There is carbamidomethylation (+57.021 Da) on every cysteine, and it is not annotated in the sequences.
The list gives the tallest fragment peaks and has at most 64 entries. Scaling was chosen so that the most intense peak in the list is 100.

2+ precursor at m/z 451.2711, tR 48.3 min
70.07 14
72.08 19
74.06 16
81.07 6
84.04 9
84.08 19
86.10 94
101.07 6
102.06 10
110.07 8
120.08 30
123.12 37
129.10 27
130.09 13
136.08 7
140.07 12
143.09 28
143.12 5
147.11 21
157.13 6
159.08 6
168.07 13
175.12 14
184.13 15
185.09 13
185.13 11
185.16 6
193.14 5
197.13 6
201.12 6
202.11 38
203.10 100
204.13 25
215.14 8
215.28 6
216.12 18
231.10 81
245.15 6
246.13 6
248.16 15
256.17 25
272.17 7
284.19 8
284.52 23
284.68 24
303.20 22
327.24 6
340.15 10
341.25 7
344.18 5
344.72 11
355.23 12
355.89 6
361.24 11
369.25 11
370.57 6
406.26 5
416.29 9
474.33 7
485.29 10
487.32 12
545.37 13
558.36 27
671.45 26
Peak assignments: none made
Proposed peptide: unassigned
Measured neutral mass: 900.528 Da

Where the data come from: Protease: trypsin. Acquisition: HCD on Q Exactive HF-X.